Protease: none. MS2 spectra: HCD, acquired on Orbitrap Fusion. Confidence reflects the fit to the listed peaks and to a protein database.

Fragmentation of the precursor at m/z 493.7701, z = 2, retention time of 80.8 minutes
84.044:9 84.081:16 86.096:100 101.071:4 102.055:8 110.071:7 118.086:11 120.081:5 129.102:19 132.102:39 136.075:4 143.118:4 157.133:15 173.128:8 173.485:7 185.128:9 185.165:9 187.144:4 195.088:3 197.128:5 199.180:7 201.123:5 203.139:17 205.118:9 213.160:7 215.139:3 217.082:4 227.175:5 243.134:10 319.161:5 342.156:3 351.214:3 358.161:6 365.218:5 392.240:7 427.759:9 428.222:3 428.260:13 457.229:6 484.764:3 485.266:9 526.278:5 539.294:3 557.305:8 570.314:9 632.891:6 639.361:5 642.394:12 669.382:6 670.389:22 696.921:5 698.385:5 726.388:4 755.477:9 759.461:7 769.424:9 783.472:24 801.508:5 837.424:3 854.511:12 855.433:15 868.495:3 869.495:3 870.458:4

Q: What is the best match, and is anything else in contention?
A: ALGHFLSEL
Probability: 0.98

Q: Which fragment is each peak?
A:
132.102	y(1)
185.128	b(2)
526.278	b(5)
639.361	b(6)
726.388	b(7)
855.433	b(8)
428.222	b(8)++
243.134	y(2)-H2O
837.424	b(8)-H2O
157.133	a(2)
484.764	prec-H2O++
342.156	int(GHF)
84.044	imm E-H2O
86.096	imm L/I
102.055	imm E
110.071	imm H
120.081	imm F
Probably mixed in: VLEDIVNSV/2 at m/z 494.27, with y(1) 118.086, y(2) 205.118, b(2) 213.160, y(3) 319.161, b(4) 457.229, b(5) 570.314, b(6) 669.382, b(8) 870.458